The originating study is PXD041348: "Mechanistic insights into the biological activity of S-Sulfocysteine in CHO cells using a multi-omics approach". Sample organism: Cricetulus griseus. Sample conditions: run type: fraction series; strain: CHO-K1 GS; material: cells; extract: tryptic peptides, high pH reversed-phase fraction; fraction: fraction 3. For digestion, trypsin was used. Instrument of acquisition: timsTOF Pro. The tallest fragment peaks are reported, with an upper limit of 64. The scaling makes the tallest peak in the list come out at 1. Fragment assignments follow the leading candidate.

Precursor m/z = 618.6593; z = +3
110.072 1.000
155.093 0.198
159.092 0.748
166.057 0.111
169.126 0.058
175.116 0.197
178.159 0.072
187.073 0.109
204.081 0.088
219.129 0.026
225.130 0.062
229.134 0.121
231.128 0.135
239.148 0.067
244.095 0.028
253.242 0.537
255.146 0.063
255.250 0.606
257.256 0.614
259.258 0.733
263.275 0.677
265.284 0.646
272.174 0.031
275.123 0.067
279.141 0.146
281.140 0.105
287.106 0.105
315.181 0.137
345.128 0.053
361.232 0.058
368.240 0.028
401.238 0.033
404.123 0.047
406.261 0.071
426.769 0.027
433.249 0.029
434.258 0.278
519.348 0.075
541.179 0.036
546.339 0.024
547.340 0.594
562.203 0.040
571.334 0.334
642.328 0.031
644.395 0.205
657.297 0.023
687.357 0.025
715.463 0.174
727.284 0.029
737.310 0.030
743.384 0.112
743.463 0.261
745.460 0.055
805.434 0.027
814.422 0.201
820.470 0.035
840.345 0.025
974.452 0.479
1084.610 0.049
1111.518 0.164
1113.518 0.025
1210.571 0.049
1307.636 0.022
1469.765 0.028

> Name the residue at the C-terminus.
Arginine, i.e. R.

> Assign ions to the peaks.
175.116 y1, 272.174 y2, 571.334 y4, 743.384 y6, 814.422 y7, 974.452 y8, 1111.518 y9, 1210.571 y10, 1307.636 y11, 434.258 b1, 547.340 b2, 644.395 b3, 743.463 b4, 642.328 b9^2, 255.146 y2-17, 406.261 a1, 519.348 a2, 244.095 AGD internal, 404.123 C[Carbamidomethyl]AGD internal, 110.072 H immonium, 159.092 W immonium

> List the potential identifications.
[TMTpro]-ELPVHC[Carbamidomethyl]AGDWLPR
Posterior probability: 0.99